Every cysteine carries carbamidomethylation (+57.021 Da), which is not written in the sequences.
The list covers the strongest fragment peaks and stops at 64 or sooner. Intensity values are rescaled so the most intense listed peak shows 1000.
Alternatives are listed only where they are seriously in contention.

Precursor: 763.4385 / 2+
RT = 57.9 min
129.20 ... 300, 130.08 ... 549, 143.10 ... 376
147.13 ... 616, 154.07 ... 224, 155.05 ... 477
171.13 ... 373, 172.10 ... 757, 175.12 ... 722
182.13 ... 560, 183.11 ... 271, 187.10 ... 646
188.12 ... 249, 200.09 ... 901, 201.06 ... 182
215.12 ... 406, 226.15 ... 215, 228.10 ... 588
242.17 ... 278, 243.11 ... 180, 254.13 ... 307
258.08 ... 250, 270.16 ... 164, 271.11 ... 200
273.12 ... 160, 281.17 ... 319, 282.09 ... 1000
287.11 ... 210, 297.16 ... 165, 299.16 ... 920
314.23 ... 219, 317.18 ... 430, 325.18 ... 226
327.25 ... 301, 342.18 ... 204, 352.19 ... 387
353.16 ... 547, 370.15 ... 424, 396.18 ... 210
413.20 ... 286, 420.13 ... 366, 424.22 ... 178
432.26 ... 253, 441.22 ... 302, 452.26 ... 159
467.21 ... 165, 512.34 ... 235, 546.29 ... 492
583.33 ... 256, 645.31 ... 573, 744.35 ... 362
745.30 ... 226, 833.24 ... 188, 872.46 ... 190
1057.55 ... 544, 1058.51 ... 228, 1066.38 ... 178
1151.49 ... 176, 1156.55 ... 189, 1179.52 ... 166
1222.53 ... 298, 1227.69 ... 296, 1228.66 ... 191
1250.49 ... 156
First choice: QAVAVANKVVNDGIK (confident, 99%)
Mods: none | Elemental formula: C66H116N20O21 | Calculated monoisotopic mass: 1524.8624 Da | Precursor mass error: +0.0 ppm | Intensity explained: 53% | Neutral mass: 1524.862 Da | Residues the ladder does not order: Q1-A2, A6-N7, G13-I14
Peaks accounted for: y_1 147.13, a_2 172.10, b_2-H2O 182.13, b_2 200.09, y_2-H2O 242.17, a_3 271.11, b_3-H2O 281.17, b_3-NH3 282.09, b_3 299.16, y_3 317.18, a_4 342.18, b_4-H2O 352.19, b_4-NH3 353.16, b_4 370.15, y_4 432.26, a_5 or b_9(2+) 441.22, b_5-NH3 452.26, a_6 512.34, y_5 546.29, y_6 645.31, y_7 744.35, y_7 13C 745.30, y_8 872.46, y_10 1057.55, y_10 13C 1058.51, y_11 1156.55, y_12 1227.69, y_12 13C 1228.66

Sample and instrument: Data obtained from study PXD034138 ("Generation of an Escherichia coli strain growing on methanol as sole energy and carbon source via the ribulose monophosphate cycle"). Sample: Escherichia coli. Sample conditions: material: cells. Proteolysis: trypsin. Tandem mass spectra were obtained on Orbitrap Fusion Lumos. MS2 resolution: low (0.5 m/z tolerance).